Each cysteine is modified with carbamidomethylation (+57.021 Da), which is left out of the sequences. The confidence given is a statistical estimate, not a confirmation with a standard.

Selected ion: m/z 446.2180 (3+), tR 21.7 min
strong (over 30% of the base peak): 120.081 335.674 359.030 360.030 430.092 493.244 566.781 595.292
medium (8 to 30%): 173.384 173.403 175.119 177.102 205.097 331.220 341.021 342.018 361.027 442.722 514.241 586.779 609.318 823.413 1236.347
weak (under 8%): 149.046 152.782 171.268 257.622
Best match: FGFTVDHSDRR [99%]
Monoisotopic mass: 1335.6320 Da | Precursor mass error: +0.1 ppm | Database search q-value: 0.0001 | Organism: Ferrimicrobium acidiphilum | Observed mass: 1335.632 Da | Stretches of unproven order: V5-D6, H7-D9
Interpreted peaks: 120.081 -> imm. F; 175.119 -> y1; 177.102 -> a2; 205.097 -> b2; 331.220 -> y2; 335.674 -> y5^2; 442.722 -> y7^2; 493.244 -> y8^2; 566.781 -> y9^2; 586.779 -> y10-17^2; 595.292 -> y10^2

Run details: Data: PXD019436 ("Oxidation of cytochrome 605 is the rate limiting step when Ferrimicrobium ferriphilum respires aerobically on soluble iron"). Biological source: Ferrimicrobium acidiphilum DSM 19497. The sample: run type: fraction series; strain: DSM 19497; material: cells; fraction: basic reverse phase fraction 09. Peptides were produced with trypsin as the protease. The instrument was Orbitrap Fusion, and the fragmentation method was HCD.